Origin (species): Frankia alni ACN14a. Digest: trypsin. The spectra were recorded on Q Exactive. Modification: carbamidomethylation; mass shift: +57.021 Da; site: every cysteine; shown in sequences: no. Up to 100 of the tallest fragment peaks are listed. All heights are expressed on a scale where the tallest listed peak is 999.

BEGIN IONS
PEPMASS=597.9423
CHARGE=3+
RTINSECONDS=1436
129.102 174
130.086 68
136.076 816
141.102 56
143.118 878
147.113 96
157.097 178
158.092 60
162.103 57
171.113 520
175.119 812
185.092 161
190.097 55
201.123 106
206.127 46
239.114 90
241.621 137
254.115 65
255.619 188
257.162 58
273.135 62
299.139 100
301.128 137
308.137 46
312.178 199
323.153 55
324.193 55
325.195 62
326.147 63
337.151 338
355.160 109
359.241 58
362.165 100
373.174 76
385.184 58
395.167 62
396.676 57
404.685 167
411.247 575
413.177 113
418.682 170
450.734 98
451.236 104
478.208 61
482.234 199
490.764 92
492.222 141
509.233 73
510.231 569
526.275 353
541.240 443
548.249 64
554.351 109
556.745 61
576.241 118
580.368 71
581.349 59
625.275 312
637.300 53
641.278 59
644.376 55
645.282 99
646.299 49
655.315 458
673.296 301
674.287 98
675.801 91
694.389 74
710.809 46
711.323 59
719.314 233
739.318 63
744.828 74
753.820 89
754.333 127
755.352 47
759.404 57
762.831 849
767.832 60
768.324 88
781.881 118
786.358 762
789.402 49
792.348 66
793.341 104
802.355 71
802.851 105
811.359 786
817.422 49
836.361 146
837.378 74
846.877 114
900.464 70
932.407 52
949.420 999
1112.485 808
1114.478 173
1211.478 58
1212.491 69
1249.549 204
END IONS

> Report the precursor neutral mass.
M = (m/z − 1.00728) × 3 = 1790.805 Da.

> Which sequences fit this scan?
VAPSSTHYYMEDVHR
Certainty: secure
Close rivals: nothing close

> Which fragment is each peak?
136.08 (Imm-Y), 143.12 (a2), 157.10 (int PS-CO), 158.09 (y1-NH3), 171.11 (b2), 175.12 (y1), 185.09 (int PS), 206.13 (y3 2+), 239.11 (int TH), 273.14 (int HY-CO), 301.13 (int HY), 308.14 (int STH-H2O), 312.18 (y2), 326.15 (int STH), 373.17 (int PSST), 411.25 (y3), 413.18 (int SSTH), 510.23 (int PSSTH), 526.28 (y4), 541.24 (y13 3+), 556.75 (y8 2+), 625.28 (y9 2+), 637.30 (y5-H2O), 655.32 (y5), 673.30 (int PSSTHY), 675.80 (y10 2+), 710.81 (y11-NH3 2+), 719.31 (y11 2+), 753.82 (y12-H2O 2+), 762.83 (y12 2+), 786.36 (y6), 802.36 (y13-H2O 2+), 802.85 (y13-NH3 2+), 811.36 (y13 2+), 846.88 (y14 2+), 949.42 (y7), 1112.49 (y8), 1249.55 (y9)